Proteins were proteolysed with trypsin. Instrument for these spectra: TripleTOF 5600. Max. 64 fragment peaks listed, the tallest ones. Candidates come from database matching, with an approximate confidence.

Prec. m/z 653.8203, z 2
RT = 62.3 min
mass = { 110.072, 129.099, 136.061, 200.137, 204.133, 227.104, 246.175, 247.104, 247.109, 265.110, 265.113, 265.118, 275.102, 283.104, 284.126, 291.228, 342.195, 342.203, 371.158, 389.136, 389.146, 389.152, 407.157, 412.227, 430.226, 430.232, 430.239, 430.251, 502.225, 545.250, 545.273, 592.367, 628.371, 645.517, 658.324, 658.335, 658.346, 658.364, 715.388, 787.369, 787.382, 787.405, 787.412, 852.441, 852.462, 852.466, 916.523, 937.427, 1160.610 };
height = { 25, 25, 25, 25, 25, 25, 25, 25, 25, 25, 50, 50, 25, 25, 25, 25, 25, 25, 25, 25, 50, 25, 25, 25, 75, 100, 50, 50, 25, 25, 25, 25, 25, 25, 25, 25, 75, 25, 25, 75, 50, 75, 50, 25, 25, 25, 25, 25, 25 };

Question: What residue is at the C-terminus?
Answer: K, lysine.

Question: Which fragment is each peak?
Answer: y2 +GK (204.133); y4 +PE (430.232); y5 +D (545.250); y6 +L (658.346); y7 +E (787.382); b3 +EYN (407.157); b2-18 (275.102); b3-18 (389.146); b4-18 (502.225); a2 (265.118); int. PEG (284.126)

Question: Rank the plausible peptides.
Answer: EYNLELDPEGK, probability 99%